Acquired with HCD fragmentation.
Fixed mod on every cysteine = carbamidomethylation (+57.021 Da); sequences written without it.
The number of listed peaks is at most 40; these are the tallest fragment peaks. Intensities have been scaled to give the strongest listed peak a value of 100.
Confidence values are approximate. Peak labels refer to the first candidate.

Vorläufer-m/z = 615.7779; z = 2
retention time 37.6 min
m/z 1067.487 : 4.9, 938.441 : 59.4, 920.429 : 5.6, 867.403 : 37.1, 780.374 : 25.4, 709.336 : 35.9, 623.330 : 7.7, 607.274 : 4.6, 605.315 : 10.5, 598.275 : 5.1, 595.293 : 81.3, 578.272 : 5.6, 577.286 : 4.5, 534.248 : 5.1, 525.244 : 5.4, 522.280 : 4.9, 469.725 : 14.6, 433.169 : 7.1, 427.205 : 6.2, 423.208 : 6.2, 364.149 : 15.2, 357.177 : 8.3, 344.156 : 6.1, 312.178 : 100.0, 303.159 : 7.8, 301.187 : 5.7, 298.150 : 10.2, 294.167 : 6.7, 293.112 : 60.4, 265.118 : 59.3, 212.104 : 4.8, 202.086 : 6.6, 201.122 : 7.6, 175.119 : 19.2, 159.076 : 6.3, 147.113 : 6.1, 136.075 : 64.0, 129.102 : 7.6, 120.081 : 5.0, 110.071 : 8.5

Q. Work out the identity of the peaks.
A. y1 = 175.119, y2 = 312.178, y3 = 427.205, y5 = 595.293, y5(2+) = 298.150, y6 = 709.336, y7 = 780.374, y8 = 867.403, y9 = 938.441, y9(2+) = 469.725, y10 = 1067.487, y10(2+) = 534.248, b2 = 293.112, b3 = 364.149, y2-H2O = 294.167, y5-H2O = 577.286, y5-NH3 = 578.272, y9-H2O = 920.429, y10-H2O(2+) = 525.244, b4-H2O = 433.169, a2 = 265.118, internal AS = 159.076, internal NP = 212.104, internal ASAN = 344.156, imm(H) = 110.071, imm(Y) = 136.075

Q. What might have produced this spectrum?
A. YEASANPADHR
Probability correct: 99%

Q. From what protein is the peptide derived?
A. PITH domain-containing protein 1 (PITHD1, Q9GZP4), residues 189 to 199.